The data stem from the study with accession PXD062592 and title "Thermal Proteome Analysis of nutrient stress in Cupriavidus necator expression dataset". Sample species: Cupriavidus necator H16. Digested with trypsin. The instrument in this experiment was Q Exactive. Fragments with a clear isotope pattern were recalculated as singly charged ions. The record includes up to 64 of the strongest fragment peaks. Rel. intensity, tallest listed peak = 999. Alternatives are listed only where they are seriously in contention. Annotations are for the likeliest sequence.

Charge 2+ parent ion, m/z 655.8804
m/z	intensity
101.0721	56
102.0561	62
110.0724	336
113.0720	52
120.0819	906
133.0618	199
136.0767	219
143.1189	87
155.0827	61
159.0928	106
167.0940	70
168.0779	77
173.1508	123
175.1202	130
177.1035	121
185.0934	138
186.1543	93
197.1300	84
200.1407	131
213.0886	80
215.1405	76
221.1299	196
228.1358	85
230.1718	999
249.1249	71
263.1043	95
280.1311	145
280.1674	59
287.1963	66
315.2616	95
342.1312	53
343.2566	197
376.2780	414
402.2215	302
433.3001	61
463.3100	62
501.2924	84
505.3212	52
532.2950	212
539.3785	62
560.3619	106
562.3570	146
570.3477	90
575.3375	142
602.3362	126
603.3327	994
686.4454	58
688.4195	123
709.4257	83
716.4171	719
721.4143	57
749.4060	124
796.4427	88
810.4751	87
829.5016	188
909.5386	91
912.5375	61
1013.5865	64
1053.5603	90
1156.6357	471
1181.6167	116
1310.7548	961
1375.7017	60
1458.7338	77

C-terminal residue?
K = lysine.

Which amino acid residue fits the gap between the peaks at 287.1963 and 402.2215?
The two peaks differ by 115.0252; this matches aspartate (D), residue mass 115.0269.

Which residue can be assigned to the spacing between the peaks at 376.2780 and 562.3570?
The two peaks differ by 186.0790; this matches tryptophan (W), residue mass 186.0793.

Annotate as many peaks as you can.
y1 +K[+229.1629] = 376.2780, y2 +W = 562.3570, y3 +F = 709.4257, y4 +T = 810.4751, y5 +V = 909.5386, b1 +[+229.1629]-G = 287.1963, b2 +D = 402.2215, b3 +V = 501.2924, b4 +T = 602.3362, b5 +F = 749.4060, a5 = 721.4143, parent = 1310.7548, immonium F = 120.0819, immonium W = 159.0928, whole tag = 230.1718

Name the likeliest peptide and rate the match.
[+229.1629]-GDVTFWK[+229.1629] - very high

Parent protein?
Molybdopterin molybdenumtransferase (moeA2, Q0K8K5), residues 287 to 293.

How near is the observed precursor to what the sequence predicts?
Calculated m/z: 655.8791; error: +2.0 ppm.